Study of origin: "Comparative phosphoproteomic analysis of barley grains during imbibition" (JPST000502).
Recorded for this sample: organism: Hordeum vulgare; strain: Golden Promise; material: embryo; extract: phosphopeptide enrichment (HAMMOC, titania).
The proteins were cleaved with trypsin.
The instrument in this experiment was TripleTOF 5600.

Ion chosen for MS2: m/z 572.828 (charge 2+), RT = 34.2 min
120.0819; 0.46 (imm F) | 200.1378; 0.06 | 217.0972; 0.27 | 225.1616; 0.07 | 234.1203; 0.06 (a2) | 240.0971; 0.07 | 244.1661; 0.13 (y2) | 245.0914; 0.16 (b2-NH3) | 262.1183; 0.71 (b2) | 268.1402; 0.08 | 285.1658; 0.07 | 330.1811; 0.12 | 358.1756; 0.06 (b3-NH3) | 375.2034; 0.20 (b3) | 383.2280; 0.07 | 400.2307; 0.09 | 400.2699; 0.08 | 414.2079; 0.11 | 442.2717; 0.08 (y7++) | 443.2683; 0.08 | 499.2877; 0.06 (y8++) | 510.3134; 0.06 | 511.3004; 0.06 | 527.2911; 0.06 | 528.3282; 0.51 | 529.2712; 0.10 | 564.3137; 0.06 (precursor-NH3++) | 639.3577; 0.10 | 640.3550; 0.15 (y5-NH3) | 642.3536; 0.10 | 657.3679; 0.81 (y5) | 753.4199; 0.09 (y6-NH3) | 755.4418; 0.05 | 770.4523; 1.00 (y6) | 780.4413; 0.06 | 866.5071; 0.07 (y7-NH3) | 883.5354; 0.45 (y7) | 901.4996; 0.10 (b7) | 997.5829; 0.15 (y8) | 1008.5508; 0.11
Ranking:
* FNILNLWPK [high, 99%]
Explained intensity: 67%
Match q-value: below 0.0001
Measured neutral mass: 1143.641 Da
Order not shown by the fragments: N5-W7, P8-K9